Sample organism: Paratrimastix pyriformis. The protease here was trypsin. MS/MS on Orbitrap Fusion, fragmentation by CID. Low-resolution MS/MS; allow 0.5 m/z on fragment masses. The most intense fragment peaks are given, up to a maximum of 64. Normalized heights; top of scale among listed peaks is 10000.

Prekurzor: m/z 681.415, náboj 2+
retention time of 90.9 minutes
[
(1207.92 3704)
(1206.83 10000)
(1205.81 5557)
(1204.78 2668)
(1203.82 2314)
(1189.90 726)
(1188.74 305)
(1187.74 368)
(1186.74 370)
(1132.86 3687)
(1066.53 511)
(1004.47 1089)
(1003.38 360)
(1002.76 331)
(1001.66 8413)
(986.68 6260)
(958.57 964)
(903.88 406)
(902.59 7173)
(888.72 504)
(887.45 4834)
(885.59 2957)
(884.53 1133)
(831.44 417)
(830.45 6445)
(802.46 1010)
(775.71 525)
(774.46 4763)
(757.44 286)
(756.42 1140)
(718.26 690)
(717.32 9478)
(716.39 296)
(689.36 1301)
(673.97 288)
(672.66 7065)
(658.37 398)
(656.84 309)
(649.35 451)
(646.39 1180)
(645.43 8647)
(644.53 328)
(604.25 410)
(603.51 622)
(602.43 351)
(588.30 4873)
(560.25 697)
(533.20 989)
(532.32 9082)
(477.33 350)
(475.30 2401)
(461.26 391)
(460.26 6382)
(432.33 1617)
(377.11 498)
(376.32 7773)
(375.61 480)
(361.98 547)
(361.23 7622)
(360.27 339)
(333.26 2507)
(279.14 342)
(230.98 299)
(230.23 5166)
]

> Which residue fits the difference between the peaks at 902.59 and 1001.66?
Observed 99.07, residue mass 99.07, matched to valine (V).

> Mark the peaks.
a1 333.26, b1 361.23, y1 376.32, a2 432.33, b2 460.26, b2 M+1 461.26, y2 475.30, y3 532.32, y3 M+1 533.20, a3 560.25, b3 588.30, y4 645.43, y4 M+1 646.39, parent-18^2+ 672.66, a4 689.36, b4 717.32, b4 M+1 718.26, y5-18 756.42, y5 774.46, a5 802.46, b5 830.45, b5 M+1 831.44, y6-18 884.53, y6-17 885.59, b6 887.45, y6 902.59, a7 958.57, y7 1001.66, y7 M+1 1002.76

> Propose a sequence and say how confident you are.
(tmt)-MVQELGVK(tmt) (very high)

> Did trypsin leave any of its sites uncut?
Count: 0.

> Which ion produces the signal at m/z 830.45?
m/z 830.45 is identified as b5, representing the first 5 residues (MVQEL), charge 1+.